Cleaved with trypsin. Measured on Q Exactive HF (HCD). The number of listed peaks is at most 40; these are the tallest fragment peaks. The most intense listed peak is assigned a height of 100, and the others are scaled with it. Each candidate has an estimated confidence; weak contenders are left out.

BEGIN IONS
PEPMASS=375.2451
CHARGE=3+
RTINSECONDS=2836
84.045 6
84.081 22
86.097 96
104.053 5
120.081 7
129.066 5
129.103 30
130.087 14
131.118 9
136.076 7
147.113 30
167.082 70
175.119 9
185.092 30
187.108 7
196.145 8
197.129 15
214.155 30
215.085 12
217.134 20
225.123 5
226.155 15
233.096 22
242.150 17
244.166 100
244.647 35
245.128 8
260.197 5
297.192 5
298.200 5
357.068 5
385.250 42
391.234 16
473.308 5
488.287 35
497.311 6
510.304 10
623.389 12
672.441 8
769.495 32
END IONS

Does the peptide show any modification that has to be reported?
Modifications to report: none.

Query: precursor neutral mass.
Neutral mass: 1122.713 Da; formula: (m/z − 1.00728) × 3.

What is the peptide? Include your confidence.
IQIPAKNVIK (prob. 99%)

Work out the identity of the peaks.
86.097 (imm. L/I); 385.250 (y_7 2+); 769.495 (y_7); 214.155 (a_2); 147.113 (y_1); 129.103 (y_1-H2O); 84.081 (imm. K-NH3); 242.150 (b_2); 130.087 (y_1-NH3); 623.389 (int PAKNVI); 510.304 (int PAKNV); 672.441 (y_6); 497.311 (y_9-NH3 2+); 84.045 (imm. Q-NH3); 297.192 (int PAK); 473.308 (y_4); 260.197 (y_2); 225.123 (b_2-NH3)

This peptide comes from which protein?
DNA-binding protein, HU family (PBR_2891, D8DT29), residues 72 to 81.

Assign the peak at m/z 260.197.
mz=260.197; ion=y_2; description=the last 2 residues (IK), charge 1+